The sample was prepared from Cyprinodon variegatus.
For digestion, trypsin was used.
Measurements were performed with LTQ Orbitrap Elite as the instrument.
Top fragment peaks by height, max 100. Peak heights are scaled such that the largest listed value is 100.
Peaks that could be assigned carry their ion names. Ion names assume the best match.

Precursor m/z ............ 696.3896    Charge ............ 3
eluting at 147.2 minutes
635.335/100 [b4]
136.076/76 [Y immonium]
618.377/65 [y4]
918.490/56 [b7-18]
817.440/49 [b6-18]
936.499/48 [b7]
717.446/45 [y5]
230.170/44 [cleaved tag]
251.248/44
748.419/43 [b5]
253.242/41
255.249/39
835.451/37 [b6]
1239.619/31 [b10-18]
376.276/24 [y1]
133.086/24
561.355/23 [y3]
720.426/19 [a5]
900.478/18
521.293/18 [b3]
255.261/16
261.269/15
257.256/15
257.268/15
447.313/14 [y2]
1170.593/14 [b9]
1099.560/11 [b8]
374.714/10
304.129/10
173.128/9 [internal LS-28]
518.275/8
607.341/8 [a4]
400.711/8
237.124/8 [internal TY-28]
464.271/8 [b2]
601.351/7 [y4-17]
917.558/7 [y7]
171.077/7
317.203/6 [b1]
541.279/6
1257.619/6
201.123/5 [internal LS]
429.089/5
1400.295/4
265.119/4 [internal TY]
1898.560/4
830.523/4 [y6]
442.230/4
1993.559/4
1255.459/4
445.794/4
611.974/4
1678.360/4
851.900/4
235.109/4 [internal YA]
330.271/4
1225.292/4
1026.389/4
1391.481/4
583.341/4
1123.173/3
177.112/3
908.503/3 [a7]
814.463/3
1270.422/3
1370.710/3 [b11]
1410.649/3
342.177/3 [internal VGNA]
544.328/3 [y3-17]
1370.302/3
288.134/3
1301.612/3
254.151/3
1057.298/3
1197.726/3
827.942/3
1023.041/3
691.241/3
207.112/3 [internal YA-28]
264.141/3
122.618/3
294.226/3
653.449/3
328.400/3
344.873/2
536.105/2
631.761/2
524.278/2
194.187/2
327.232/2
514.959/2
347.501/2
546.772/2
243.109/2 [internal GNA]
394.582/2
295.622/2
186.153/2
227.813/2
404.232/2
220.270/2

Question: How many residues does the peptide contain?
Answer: The peptide is 16 residues long.

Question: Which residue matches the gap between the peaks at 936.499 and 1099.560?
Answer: Peak-to-peak difference 163.061; matches tyrosine (Y), residue mass 163.063.

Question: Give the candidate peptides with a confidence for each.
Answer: {"[+229.1629]-SFGNLSTYASIVGNAK[+229.1629]": 0.99}

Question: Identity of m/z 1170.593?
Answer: m/z 1170.593, ion b9, the first 9 residues (SFGNLSTYA), charge 1+.

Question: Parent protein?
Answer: Hemoglobin subunit epsilon 1 (A0A3Q2GKV3), residues 45 to 60.

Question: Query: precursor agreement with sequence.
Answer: Theory gives m/z 696.3894; the error is then +0.2 ppm.